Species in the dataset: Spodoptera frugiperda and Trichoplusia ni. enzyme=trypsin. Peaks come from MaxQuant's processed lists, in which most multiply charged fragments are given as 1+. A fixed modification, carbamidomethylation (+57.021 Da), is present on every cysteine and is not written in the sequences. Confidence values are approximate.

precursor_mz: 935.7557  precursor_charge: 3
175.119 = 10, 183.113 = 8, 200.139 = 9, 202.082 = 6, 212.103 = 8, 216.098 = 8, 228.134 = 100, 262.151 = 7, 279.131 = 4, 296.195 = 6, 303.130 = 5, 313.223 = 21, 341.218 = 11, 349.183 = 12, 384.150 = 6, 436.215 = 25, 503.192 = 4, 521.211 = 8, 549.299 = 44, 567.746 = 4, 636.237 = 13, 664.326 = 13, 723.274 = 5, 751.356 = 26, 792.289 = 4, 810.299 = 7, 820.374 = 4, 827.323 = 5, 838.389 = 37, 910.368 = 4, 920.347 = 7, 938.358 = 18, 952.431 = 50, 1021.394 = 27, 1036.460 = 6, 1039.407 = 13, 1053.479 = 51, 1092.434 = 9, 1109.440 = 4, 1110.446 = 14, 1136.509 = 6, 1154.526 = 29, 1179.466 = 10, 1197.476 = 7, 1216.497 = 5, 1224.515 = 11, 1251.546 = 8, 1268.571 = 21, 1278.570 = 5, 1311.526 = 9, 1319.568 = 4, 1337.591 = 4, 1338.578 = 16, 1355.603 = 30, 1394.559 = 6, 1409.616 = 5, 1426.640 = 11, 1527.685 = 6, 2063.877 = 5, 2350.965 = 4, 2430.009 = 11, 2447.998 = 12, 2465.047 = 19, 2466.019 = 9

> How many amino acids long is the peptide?
Peptide length = 28 residues.

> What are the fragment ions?
175.119 y1, 200.139 a3, 202.082 int(SN), 212.103 int(PN), 216.098 int(SQ), 228.134 b3, 262.151 y2, 303.130 int(SSQ), 313.223 a4, 341.218 b4, 349.183 y3, 384.150 int(PNGD), 436.215 y4, 521.211 int(PNGDH), 549.299 y5, 636.237 int(PNGDHD), 664.326 y6, 751.356 y7, 820.374 y8-H2O, 838.389 y8, 952.431 y9, 1036.460 y10-NH3, 1053.479 y10, 1136.509 y11-H2O, 1154.526 y11, 1224.515 y24-NH3(2+), 1251.546 y12-NH3, 1268.571 y12, 1278.570 b13, 1337.591 y13-H2O, 1338.578 y13-NH3, 1355.603 y13, 1409.616 y14-NH3, 1426.640 y14, 1527.685 y15, 2063.877 y20-H2O, 2350.965 y23-NH3, 2447.998 y24-NH3, 2465.047 y24

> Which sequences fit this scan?
GGLLPNGDHDSSQTASNTTNSSDLSSSR
Match probability: 99%

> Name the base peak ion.
Ion b3 is the peak at m/z 228.134: the first 3 residues (GGL), charge 1+.